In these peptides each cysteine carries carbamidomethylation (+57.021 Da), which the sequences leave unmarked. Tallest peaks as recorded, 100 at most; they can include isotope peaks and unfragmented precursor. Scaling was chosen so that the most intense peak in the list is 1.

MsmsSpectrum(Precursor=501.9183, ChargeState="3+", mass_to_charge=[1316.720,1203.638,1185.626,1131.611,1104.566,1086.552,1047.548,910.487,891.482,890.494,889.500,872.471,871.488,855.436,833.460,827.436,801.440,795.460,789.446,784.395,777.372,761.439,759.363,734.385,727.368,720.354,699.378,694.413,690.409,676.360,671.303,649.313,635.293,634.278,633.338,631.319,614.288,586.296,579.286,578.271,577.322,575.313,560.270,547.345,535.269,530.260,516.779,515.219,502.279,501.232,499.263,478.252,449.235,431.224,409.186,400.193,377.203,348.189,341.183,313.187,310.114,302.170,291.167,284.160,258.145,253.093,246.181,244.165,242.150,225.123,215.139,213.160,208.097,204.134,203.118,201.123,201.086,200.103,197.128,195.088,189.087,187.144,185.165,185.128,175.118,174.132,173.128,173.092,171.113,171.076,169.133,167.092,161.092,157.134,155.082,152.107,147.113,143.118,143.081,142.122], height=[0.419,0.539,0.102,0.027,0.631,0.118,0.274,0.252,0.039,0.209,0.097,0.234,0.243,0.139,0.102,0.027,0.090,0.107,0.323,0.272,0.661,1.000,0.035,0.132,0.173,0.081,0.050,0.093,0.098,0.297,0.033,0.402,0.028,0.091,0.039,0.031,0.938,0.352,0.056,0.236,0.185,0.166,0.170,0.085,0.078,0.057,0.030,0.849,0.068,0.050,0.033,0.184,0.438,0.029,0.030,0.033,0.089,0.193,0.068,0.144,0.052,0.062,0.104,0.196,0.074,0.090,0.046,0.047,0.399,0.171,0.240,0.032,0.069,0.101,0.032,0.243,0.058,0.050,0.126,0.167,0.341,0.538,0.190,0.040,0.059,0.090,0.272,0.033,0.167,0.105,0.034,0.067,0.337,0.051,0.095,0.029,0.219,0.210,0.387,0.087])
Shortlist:
1. DRQDVLGAAETGSGK, probability 0.99
Modified residues: none | Elemental formula: C60H102N20O25 | Precursor error: +0.4 ppm | Explained intensity: 40% | Bonds covered: 12 of 14 | Protein: ATP-dependent RNA helicase (CELE_F55F8.2, P91340) | Species: Caenorhabditis elegans | Measured neutral mass: 1502.733 Da
Marked peaks: 147.113 is y1; 200.103 is GAA internal; 204.134 is y2; 225.123 is y5²⁺; 242.150 is LGA internal; 291.167 is y3; 313.187 is LGAA internal; 348.189 is y4; 400.193 is b3; 431.224 is y5-H2O; 449.235 is y5; 499.263 is RQDV internal; 515.219 is b4; 560.270 is y6-H2O; 578.271 is y6; 586.296 is a5; 614.288 is b5; 649.313 is y7; 699.378 is a6; 720.354 is y8; 727.368 is b6; 759.363 is y9-H2O; 777.372 is y9; 784.395 is b7; 827.436 is a8; 855.436 is b8; 1086.552 is y12-H2O; 1104.566 is y12

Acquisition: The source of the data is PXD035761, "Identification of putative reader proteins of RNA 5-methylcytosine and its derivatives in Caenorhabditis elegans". Taxon: Caenorhabditis elegans. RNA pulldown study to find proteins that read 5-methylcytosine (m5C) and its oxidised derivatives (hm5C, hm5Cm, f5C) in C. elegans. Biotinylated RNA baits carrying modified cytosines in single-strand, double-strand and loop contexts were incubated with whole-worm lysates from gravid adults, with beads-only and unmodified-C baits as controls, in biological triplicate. The sample was digested using trypsin. What were the spectra measured on? Q Exactive. Charge deconvolution was applied to those fragments whose charge was readable.